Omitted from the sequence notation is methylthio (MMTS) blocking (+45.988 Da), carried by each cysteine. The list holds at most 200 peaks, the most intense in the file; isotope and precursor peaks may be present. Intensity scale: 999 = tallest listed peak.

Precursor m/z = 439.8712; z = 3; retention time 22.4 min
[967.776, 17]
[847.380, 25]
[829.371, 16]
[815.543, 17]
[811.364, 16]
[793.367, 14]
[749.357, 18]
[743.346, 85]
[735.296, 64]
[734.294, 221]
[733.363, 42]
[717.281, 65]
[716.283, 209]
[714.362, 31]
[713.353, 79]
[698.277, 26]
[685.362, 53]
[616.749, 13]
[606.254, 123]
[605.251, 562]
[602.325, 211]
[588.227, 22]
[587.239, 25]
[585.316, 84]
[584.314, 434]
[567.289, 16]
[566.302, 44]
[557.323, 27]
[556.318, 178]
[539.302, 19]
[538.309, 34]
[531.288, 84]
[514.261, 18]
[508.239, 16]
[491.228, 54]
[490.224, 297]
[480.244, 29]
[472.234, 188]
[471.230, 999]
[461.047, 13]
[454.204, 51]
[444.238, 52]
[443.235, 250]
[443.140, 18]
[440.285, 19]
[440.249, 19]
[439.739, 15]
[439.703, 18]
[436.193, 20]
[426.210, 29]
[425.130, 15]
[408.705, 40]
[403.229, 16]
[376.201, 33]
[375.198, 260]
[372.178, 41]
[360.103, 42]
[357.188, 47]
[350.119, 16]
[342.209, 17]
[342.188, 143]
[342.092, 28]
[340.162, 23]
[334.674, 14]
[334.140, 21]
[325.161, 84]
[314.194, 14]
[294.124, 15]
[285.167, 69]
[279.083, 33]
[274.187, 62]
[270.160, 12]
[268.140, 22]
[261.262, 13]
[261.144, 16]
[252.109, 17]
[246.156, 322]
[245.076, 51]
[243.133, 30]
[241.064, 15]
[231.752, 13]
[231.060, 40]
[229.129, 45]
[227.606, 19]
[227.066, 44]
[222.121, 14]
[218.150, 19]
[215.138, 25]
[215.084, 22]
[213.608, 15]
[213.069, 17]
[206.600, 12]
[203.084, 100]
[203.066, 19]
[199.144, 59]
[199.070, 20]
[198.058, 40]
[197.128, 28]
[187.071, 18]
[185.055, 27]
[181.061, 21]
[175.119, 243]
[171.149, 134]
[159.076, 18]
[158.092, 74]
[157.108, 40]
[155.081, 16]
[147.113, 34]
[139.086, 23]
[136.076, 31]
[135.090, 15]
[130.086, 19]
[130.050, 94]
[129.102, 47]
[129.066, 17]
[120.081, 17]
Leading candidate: RQGELEDDEAR (0.99)
Mods: none
Calculated mass: 1316.5957 Da
Precursor mass error: -3.0 ppm
Share of listed intensity explained: 75%
From protein: Uncharacterized protein (AXG93_812s1170, A0A176VZF7)
Fragment ions:
- y1-H2O, 157.11
- y1-NH3, 158.09
- internal-GE-CO, 159.08
- y1, 175.12
- internal-GE, 187.07
- internal-DD-CO, 203.07
- internal-EL-CO, 215.14
- internal-ED-H2O, 227.07
- b4-NH3++, 227.61
- y2-NH3, 229.13
- internal-DD, 231.06
- internal-EL, 243.13
- internal-ED, 245.08
- y2, 246.16
- b2-NH3, 268.14
- b2, 285.17
- y5-H2O++, 294.12
- a3, 314.19
- b3-NH3, 325.16
- internal-EDD-H2O, 342.09
- b3, 342.19
- y3-H2O, 357.19
- internal-EDD, 360.10
- internal-ELE, 372.18
- y3, 375.20
- y3 isotope, 376.20
- a4, 443.24
- a4 isotope, 444.24
- b4-NH3, 454.20
- b4, 471.23
- b4 isotope, 472.23
- y4, 490.22
- y4 isotope, 491.23
- a5, 556.32
- a5 isotope, 557.32
- b5-H2O, 566.30
- b5-NH3, 567.29
- b5, 584.31
- b5 isotope, 585.32
- y5-H2O, 587.24
- y5-NH3, 588.23
- y5, 605.25
- y5 isotope, 606.25
- a6, 685.36
- b6, 713.35
- b6 isotope, 714.36
- y6-H2O, 716.28
- y6-H2O isotope, 717.28
- y6, 734.29
- y6 isotope, 735.30
- b7-NH3, 811.36
- y7-H2O, 829.37
- y7, 847.38
Looks chimeric with: M[Oxidation]MAQEVR/2 at m/z 440.70, with y2 274.19, b2 279.08, b3 350.12, y3 403.23, y4 531.29, y5 602.33, y6 733.36

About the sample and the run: The origin of the sample is Marchantia polymorpha. The protease here was trypsin. Setup: Orbitrap Exploris 480, HCD.